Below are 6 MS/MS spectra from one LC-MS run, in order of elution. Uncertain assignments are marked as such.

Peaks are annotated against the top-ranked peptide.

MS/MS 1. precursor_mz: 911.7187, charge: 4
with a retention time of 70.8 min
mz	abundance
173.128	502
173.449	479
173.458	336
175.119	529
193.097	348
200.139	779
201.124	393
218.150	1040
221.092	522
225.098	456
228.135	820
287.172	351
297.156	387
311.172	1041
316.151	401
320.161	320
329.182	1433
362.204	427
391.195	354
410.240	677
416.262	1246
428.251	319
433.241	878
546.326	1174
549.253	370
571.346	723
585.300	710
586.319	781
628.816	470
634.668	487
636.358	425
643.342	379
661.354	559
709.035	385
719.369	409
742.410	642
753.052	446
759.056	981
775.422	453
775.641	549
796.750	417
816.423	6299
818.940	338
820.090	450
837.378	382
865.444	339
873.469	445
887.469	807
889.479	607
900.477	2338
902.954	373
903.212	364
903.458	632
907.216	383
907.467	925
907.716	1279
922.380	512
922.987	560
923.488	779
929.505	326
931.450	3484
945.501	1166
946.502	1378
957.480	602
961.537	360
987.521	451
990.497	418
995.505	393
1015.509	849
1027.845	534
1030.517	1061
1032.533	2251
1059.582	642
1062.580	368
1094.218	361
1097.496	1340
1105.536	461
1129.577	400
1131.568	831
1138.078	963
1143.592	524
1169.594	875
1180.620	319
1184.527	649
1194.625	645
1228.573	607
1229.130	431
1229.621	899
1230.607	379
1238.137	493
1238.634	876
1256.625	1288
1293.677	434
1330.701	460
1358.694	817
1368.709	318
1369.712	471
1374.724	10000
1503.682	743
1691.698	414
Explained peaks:
218.150 → y2
433.241 → y4
546.326 → y5
661.354 → y6
945.501 → y9
1032.533 → y10
1169.594 → y11
585.300 → y11++
1256.625 → y12
628.816 → y12++
1369.712 → y13
1129.577 → y33+++
742.410 → b8
889.479 → b9
946.502 → b10
1059.582 → b11
1293.677 → b13
775.422 → b15++
818.940 → b16++
887.469 → b17++
922.987 → b18++
634.668 → b19+++
1138.078 → b23++
759.056 → b23+++
1194.625 → b24++
796.750 → b24+++
1238.137 → b25++
957.480 → b29+++
200.139 → y2-H2O
201.124 → y2-NH3
329.182 → y3-NH3
643.342 → y6-H2O
1015.509 → y10-NH3
297.156 → b4-H2O
1229.130 → b25-H2O++
1229.621 → b25-NH3++
907.216 → precursor-H2O++++
907.467 → precursor-NH3++++
316.151 → int. DLS
428.251 → int. KEGI
907.716 → precursor-NH3++++ isotope
923.488 → b18++ isotope
1238.634 → b25++ isotope
Shortlist:
1. GISGKEGIFGIYAK[Methyl]NSHAGATSNISHSGNIDLSQAK (confidence 85%)
Source protein: Autotransporter-associated N-terminal domain-containing protein (PSR69_01630, A0AAX3MC35)
Organism: Fusobacterium nucleatum

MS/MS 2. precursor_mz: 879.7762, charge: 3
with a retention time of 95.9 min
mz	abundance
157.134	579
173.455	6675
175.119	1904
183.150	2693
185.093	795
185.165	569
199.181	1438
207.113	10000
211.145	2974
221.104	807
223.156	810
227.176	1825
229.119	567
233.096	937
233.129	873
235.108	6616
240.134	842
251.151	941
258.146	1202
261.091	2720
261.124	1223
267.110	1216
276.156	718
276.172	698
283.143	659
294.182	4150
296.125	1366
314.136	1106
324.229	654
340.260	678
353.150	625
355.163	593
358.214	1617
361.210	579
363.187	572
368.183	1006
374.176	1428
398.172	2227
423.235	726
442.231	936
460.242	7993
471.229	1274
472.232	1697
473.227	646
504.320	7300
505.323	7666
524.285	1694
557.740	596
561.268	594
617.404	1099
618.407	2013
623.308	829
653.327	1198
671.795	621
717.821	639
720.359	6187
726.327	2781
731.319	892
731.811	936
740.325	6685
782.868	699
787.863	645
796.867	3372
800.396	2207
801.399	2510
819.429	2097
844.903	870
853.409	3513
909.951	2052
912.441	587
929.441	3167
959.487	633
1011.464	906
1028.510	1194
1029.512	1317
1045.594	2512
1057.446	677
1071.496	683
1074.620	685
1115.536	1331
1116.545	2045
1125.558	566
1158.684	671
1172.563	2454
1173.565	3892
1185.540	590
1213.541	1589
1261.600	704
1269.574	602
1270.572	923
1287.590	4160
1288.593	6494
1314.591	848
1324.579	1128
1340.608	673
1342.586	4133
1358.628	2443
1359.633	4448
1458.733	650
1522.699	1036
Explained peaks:
276.156 → y2
363.187 → y3
460.242 → y4
623.308 → y5
720.359 → y6
819.429 → y7
1045.594 → y9
1158.684 → y10
1057.446 → b8
557.740 → b9++
1213.541 → b10
1342.586 → b11
671.795 → b11++
740.325 → b12++
796.867 → b13++
853.409 → b14++
909.951 → b15++
959.487 → b16++
258.146 → y2-H2O
442.231 → y4-H2O
1324.579 → b11-H2O
731.319 → b12-H2O++
731.811 → b12-NH3++
787.863 → b13-H2O++
844.903 → b14-NH3++
1185.540 → a10
1314.591 → a11
296.125 → int. PSE-H2O
314.136 → int. PSE
340.260 → int. ILI
Shortlist:
1. EN[Deamidated]NNNRQWGVEHILIVPYPSEK (confidence 45%)
2. ENN[Deamidated]NNRQWGVEHILIVPYPSEK (confidence 20%)
3. ENNNN[Deamidated]RQWGVEHILIVPYPSEK (confidence 15%)
4. ENNN[Deamidated]NRQWGVEHILIVPYPSEK (confidence 10%)
The peaks do not settle the modification site.
Source protein: peptidylprolyl isomerase (HMPREF0397_0661, D5RBS6)
Organism: Fusobacterium nucleatum

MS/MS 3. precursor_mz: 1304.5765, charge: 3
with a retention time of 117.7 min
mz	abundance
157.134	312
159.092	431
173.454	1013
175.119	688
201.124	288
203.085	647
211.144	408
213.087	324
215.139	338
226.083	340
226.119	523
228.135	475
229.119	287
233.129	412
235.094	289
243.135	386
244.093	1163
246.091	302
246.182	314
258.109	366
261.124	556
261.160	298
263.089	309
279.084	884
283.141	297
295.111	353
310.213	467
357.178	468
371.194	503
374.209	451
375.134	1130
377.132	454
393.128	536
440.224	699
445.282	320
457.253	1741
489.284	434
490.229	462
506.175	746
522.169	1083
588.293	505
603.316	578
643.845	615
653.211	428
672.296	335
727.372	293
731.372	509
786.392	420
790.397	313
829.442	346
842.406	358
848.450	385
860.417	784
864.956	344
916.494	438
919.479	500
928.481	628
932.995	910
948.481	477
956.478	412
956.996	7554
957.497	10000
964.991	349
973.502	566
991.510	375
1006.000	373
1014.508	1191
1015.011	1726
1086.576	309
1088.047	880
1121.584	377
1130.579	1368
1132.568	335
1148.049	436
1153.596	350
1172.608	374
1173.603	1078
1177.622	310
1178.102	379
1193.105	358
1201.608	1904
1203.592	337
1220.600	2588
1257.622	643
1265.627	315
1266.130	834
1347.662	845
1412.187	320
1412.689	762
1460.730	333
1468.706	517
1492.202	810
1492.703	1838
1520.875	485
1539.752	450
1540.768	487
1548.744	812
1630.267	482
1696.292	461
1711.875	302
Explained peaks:
175.119 → y1
457.253 → y4
588.293 → y5
848.450 → y7
919.479 → y8
1130.579 → y10
643.845 → y11++
928.481 → y17++
956.996 → y18++
1014.508 → y19++
1088.047 → y20++
1201.608 → y23++
1266.130 → y24++
1347.662 → y25++
1412.187 → y26++
1492.202 → y27++
1548.744 → y28++
1630.267 → y29++
279.084 → b2
393.128 → b3
522.169 → b4
653.211 → b5
440.224 → y4-NH3
948.481 → y18-NH3++
1006.000 → y19-NH3++
1193.105 → y23-NH3++
1257.622 → y24-NH3++
226.083 → int. EGG-H2O
228.135 → int. GGL
244.093 → int. EGG
283.141 → int. PNA
357.178 → int. EGGL
371.194 → int. QLE
375.134 → int. MNE
506.175 → int. MNEM
957.497 → y18++ isotope
1015.011 → y19++ isotope
1412.689 → y26++ isotope
1492.703 → y27++ isotope
Shortlist:
1. M[Oxidation]MNEMYLC[Carbamidomethyl]EYEGGLFN[Deamidated]GGAAQLERPNAFLMPQGR (confidence 99%)
Source protein: Beta-eliminating lyase (tnaA, D5RF17)
Organism: Fusobacterium nucleatum

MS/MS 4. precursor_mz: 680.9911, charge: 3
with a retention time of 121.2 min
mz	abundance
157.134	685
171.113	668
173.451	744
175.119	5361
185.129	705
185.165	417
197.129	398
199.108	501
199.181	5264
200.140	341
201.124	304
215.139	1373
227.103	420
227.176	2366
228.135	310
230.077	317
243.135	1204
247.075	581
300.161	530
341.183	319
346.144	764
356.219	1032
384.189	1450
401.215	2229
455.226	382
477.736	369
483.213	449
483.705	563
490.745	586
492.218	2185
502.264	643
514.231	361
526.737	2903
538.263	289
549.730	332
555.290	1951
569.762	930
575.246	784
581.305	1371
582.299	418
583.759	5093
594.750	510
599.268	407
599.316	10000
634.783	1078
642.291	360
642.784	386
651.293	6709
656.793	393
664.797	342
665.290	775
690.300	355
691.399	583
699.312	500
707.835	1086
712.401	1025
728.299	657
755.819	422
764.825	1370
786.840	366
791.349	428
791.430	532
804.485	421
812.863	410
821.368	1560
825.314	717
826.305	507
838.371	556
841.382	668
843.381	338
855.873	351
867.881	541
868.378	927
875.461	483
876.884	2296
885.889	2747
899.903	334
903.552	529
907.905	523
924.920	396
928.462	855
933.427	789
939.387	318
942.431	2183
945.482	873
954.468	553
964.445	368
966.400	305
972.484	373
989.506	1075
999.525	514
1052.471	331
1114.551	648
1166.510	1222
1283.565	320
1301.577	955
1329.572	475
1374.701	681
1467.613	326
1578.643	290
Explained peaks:
175.119 → y1
401.215 → y3
502.264 → y4
599.316 → y5
300.161 → y5++
712.401 → y6
875.461 → y7
989.506 → y8
656.793 → y11++
786.840 → y13++
843.381 → y14++
907.905 → y15++
964.445 → y16++
227.176 → b2
356.219 → b3
1052.471 → b9
1166.510 → b10
1329.572 → b11
384.189 → y3-NH3
581.305 → y5-H2O
972.484 → y8-NH3
199.181 → a2
1301.577 → a11
Shortlist:
1. ILELMEAVDNYIPTPER + a calcium ion in place of two protons (+37.947 Da) (site open) (confidence 90%)
Source protein: Elongation factor Tu (tuf, Q8R603)
Organism: Fusobacterium nucleatum

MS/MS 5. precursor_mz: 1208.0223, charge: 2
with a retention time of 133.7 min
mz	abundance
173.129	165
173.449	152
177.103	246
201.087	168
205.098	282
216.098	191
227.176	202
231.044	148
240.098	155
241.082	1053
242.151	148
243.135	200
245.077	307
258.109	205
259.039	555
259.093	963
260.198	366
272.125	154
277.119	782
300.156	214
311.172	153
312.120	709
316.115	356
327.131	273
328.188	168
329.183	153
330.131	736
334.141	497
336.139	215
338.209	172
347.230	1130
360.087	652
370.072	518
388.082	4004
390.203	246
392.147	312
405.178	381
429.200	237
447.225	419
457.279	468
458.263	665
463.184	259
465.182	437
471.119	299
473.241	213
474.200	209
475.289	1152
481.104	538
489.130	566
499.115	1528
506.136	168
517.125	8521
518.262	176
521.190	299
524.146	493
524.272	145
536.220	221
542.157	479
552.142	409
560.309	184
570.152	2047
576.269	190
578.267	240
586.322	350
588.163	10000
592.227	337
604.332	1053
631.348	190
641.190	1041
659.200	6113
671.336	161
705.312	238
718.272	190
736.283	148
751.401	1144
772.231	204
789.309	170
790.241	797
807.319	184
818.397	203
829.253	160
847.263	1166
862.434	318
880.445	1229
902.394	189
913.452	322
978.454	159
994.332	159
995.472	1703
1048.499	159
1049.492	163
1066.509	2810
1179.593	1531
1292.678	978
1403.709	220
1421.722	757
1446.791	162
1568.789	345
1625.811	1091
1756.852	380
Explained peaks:
260.198 → y2
347.230 → y3
475.289 → y4
604.332 → y5
751.401 → y6
880.445 → y7
995.472 → y8
1066.509 → y9
1179.593 → y10
1292.678 → y11
1421.722 → y12
1568.789 → y13
1625.811 → y14
1756.852 → y15
259.039 → b2
388.082 → b3
517.125 → b4
588.163 → b5
659.200 → b6
790.241 → b7
847.263 → b8
994.332 → b9
457.279 → y4-H2O
458.263 → y4-NH3
586.322 → y5-H2O
862.434 → y7-H2O
978.454 → y8-NH3
1048.499 → y9-H2O
1049.492 → y9-NH3
1403.709 → y12-H2O
370.072 → b3-H2O
499.115 → b4-H2O
570.152 → b5-H2O
641.190 → b6-H2O
772.231 → b7-H2O
829.253 → b8-H2O
231.044 → a2
360.087 → a3
489.130 → a4
177.103 → int. GF-CO
201.087 → int. EA
205.098 → int. GF
216.098 → int. QS
227.176 → int. LL
240.098 → int. EQ-H2O
241.082 → int. EE-H2O
243.135 → int. EL
245.077 → int. DE
258.109 → int. EQ
259.093 → int. EE
272.125 → int. EAA
277.119 → int. FE
300.156 → int. LAD
311.172 → int. QSI-H2O
312.120 → int. EEA-H2O
316.115 → int. ADE
329.183 → int. QSI
330.131 → int. EEA
334.141 → int. GFE
336.139 → int. MGF
390.203 → int. FEL
392.147 → int. DEF
405.178 → int. FEQ
429.200 → int. LADE
447.225 → int. GFEL
463.184 → int. ADEF
465.182 → int. MGFE
521.190 → int. DEFE
Shortlist:
1. C[Pyro-carbamidomethyl]DEEAAMGFELLADEFEQSIK (confidence 75%)

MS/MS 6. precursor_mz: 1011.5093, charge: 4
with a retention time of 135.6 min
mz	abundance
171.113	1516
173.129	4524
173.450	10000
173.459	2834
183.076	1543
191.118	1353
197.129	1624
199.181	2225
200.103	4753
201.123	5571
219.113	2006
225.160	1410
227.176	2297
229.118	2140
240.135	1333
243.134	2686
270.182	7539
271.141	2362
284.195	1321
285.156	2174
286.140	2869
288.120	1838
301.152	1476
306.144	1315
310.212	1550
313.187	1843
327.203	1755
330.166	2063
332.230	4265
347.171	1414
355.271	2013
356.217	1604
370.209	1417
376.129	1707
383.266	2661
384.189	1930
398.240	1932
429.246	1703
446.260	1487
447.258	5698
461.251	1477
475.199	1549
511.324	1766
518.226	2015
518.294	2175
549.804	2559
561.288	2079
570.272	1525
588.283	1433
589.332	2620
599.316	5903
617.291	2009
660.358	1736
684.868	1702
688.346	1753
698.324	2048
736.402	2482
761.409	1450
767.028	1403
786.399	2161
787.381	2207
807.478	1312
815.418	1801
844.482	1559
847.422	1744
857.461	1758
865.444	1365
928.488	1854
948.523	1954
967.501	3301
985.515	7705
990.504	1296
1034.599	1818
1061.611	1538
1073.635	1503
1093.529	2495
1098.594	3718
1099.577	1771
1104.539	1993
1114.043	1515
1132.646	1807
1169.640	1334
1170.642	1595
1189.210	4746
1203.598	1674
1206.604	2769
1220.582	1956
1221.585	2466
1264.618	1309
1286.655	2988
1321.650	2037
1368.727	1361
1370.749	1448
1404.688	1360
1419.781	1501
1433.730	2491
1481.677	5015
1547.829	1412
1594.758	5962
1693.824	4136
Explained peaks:
332.230 → y3
447.258 → y4
518.294 → y5
589.332 → y6
736.402 → y7
865.444 → y8
1093.529 → y10
1206.604 → y11
1321.650 → y12
1481.677 → y13
1594.758 → y14
1693.824 → y15
847.422 → y15++
1114.043 → y20++
1220.582 → y36+++
270.182 → b3
383.266 → b4
511.324 → b6
857.461 → b10
928.488 → b11
985.515 → b12
1098.594 → b13
1169.640 → b14
1368.727 → b16
429.246 → y4-H2O
967.501 → b12-H2O
355.271 → a4
271.141 → int. AQA
284.195 → int. GII
288.120 → int. TEG
301.152 → int. AQT
306.144 → int. GFT
313.187 → int. IAQ
347.171 → int. QAF
370.209 → int. GIAQ
1170.642 → b14 isotope
Shortlist:
1. VGIIGAGTMGAGIAQAFAQTEGFTVVLC[Carbamidomethyl]DINNEFAAN[Deamidated]GKK isolated at M+1 (confidence 90%)
Source protein: 3-hydroxyacyl-CoA dehydrogenase, NAD binding domain protein (hbd, D5RAC0)
Organism: Fusobacterium nucleatum

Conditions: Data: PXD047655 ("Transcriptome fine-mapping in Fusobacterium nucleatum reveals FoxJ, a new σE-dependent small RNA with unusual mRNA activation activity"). Biological source: Fusobacterium nucleatum subsp. nucleatum ATCC 23726. Recorded for this sample: strain: ATCC 23726; material: cells; genome: NZ_CP028109.1. Protease for the digest: trypsin. Measured on Orbitrap Fusion (HCD).